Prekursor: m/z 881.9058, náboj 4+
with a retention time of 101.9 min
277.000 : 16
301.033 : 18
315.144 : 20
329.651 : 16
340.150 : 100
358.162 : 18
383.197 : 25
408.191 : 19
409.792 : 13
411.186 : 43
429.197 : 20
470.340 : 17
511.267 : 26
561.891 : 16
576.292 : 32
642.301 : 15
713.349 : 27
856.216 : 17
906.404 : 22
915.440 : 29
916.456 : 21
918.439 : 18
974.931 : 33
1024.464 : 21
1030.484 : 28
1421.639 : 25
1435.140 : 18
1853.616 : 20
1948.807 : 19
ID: EIDAMPVWQMYLVHFQDYDLDTTHQIC[Carbamidomethyl]R
Match confidence: 90%
PTMs: carbamidomethylation on C27
Molecular formula: C157H230N40O47S3
Calculated mass: 3523.5999 Da
Error: -1.7 ppm
Explained intensity: 63%
Neutral mass: 3523.594 Da
Fragment assignments:
ion	m/z
y4	576.292
y5	713.349
y7	915.440
y11	1421.639
y14++	906.404
y15++	974.931
y16++	1024.464
b3	358.162
b4	429.197
b3-H2O	340.150
b4-H2O	411.186
int. WQ	315.144
int. MYL	408.191
int. PVWQ	511.267
int. PVWQM	642.301

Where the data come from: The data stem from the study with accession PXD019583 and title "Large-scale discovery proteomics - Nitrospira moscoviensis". Material from Nitrospira moscoviensis was analysed. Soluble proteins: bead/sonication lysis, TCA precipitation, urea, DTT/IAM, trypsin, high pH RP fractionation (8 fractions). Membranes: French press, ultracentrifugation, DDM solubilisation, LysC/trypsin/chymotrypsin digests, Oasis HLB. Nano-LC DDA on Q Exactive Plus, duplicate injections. Experimental condition: run type: fraction series; strain: M-1; genome: NZ_CP011801.1; material: cells; medium: NOB mineral salts medium with nitrite; setting: membrane bioreactor, steady state; extract: soluble protein fraction, high pH reversed-phase fractionated; fraction: high pH fraction 3. Protein digestion was performed with trypsin.